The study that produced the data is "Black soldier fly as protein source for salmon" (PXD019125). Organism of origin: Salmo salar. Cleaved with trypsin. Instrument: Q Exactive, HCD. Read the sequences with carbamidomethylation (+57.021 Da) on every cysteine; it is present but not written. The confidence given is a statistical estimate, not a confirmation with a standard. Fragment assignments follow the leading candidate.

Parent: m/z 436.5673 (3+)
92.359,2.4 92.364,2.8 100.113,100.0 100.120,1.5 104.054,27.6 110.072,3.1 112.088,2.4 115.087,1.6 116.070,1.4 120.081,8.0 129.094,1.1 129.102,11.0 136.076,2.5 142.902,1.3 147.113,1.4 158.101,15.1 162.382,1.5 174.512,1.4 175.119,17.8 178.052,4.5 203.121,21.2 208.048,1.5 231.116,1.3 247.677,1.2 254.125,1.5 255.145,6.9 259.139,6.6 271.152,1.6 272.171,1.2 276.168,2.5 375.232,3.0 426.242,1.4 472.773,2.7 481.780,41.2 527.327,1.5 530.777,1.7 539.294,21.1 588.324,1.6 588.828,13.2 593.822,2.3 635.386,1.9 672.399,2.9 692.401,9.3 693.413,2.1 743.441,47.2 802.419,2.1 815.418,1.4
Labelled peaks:
m/z 104.054: Imm-M
m/z 112.088: Imm-R-NH3
m/z 120.081: Imm-F
m/z 175.119: y1
m/z 203.121: a2
m/z 231.116: b2
m/z 259.139: y2-NH3
m/z 271.152: int NR
m/z 276.168: y2
m/z 375.232: y3
m/z 472.773: y8-H2O 2+
m/z 481.780: y8 2+
m/z 530.777: y9-NH3 2+
m/z 539.294: y9 2+
m/z 588.828: y10 2+
m/z 635.386: y5
m/z 692.401: y6
Candidates, best first:
1) MVDNRGFLVTR (confidence 0.99)
Formula: C56H94N18O16S | Calculated monoisotopic mass: 1306.6816 Da | Mass error: -1.2 ppm | Share of listed intensity explained: 45% | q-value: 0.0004 | Neutral mass: 1306.680 Da